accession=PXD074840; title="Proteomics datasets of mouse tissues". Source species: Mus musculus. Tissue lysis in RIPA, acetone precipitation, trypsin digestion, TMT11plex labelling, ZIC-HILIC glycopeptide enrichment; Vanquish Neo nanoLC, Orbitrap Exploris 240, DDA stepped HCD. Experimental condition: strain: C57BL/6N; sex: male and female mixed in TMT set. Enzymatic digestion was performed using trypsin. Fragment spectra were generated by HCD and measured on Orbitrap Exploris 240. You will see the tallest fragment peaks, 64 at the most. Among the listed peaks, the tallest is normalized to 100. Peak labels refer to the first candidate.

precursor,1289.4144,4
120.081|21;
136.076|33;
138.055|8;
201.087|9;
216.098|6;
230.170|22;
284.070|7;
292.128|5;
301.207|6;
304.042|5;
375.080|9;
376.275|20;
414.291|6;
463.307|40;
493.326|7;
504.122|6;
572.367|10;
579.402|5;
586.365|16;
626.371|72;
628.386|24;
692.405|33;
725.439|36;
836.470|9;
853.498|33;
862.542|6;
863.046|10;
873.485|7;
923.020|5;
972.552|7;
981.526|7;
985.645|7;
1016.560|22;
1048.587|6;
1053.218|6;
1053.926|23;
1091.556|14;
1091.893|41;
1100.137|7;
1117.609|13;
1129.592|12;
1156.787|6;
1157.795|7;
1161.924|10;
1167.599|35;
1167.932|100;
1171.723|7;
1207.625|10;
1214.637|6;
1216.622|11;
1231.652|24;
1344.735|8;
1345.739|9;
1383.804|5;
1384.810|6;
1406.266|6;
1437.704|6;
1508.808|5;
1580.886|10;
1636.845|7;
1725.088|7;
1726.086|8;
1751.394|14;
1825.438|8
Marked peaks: {"y1 +K(tmt)": 376.275, "y2 +S": 463.307, "y3 +Y": 626.371, "y4 +V": 725.439, "y5 +Q": 853.498, "y6 +Y": 1016.560, "y7 +T": 1117.609, "y8 +N": 1231.652, "y9 +I": 1344.735, "b1 +(tmt)-A": 301.207, "b2 +L": 414.291, "b4 +VD": 628.386, "b5 +K(tmt)": 985.645, "b5²⁺": 493.326, "b6 +W": 1171.723, "b6²⁺": 586.365, "b8 +PD": 1383.804, "b8²⁺": 692.405, "b11²⁺ +FNT": 873.485, "b12²⁺ +V": 923.020, "b13²⁺ +V": 972.552, "b15²⁺ +VR": 1100.137, "b23³⁺": 1053.218, "b24²⁺ +D": 1636.845, "b24³⁺": 1091.556, "b26³⁺ +LD": 1167.599, "b27³⁺ +F": 1216.622, "y5-NH3": 836.470, "internal-NT": 216.098, "internal-YQ": 292.128, "imm. F": 120.081, "imm. Y": 136.076, "tag ion": 230.170, "b24³⁺ 13C": 1091.893, "b26³⁺ 13C": 1167.932, "y9 13C": 1345.739, "b8 13C": 1384.810}
Plausible peptides:
1. (tmt)-ALVDK(tmt)WPDFNTVVVRPQEQEMTDDLDFYINTYQVYSK(tmt) | 99%
Mods: a TMT 6/10/11-plex tag on the N-terminus, a TMT 6/10/11-plex tag on K5 and a TMT 6/10/11-plex tag on K37 | Calculated mass: 5153.6305 Da | Explained intensity: 76% | Cleavages seen: 23 of 36 | From protein: Glycine N-acyltransferase (Glyat, Q91XE0) | Location: 45-81 | Taxon: Mus musculus | Observed mass: 5153.628 Da | Residues whose order the peaks leave open: V3-D4, P7-D8, F9-T11, V14-R15, P16-D23, L25-D26